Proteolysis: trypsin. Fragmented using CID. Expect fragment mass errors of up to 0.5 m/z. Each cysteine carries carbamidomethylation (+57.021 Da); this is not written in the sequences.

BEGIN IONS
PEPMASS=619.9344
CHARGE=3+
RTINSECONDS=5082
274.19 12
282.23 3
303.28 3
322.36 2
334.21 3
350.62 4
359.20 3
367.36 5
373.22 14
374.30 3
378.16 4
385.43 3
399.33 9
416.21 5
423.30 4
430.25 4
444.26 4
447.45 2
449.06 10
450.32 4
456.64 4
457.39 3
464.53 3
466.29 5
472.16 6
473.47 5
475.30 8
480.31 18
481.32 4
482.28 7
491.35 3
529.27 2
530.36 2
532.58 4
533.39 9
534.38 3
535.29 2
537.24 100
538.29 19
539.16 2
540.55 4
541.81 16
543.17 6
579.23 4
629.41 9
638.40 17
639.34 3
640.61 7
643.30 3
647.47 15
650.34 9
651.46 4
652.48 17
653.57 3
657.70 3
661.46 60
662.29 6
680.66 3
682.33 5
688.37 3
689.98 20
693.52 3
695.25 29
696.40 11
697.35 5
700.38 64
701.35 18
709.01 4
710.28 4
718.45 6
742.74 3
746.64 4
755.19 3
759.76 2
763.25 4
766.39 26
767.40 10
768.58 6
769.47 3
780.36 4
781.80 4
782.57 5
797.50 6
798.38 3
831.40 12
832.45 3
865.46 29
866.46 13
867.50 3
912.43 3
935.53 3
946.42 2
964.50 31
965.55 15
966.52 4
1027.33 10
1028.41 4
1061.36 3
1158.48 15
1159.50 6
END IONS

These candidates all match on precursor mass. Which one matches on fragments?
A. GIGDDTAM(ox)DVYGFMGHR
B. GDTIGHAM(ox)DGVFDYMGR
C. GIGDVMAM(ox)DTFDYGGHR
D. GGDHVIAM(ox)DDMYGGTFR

D

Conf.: 0.99
Ions assigned: 537.24: y5+ | 700.38: y6+ | 661.46: b12++ | 689.98: b13++ | 538.29: y5+ M+1 | 701.35: y6+ M+1 | 480.31: y4+ | 652.48: b12-H2O++ | 1158.48: b11+ | 831.40: y7+ | 1027.33: b10+ | 399.33: b8++ | 650.34: b7+ | 1159.50: b11+ M+1 | 682.33: y6-H2O+ | 466.29: b5+ | 1028.41: b10+ M+1 | 481.32: y4+ M+1 | 579.23: b6+ | 423.30: y3+ | 651.46: b7+ M+1 | 832.45: y7+ M+1 | 1061.36: y9+ | 912.43: b9+ | 946.42: y8+